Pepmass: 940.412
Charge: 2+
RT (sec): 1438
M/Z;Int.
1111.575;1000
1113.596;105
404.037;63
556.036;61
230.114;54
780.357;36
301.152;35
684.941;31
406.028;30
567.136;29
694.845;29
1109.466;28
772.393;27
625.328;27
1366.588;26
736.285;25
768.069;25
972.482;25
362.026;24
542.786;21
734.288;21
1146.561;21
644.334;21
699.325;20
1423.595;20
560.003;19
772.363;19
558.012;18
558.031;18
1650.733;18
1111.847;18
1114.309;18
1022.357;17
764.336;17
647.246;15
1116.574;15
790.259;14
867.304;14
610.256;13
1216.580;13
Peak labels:
* 230.11 = y2 +PN
* 301.15 = y3 +A
* 647.25 = y6 +GEC[+57.0215]
* 734.29 = y7 +S
* 772.36 = b7
* 1146.56 = b10 +SRM
* 1650.73 = b15
* 610.26 = y11-H2O²⁺
* 625.33 = b6-H2O
Match: TLLEGEESRMSGEC[+57.0215]APN (confidence 65%)

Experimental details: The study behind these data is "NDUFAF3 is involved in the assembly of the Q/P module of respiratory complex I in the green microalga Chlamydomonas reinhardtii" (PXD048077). The sample analysed here came from Chlamydomonas reinhardtii. Sample details: material: purified mitochondria; extract: immunoprecipitation eluate. The digestion used trypsin. Acquisition was done on Q Exactive.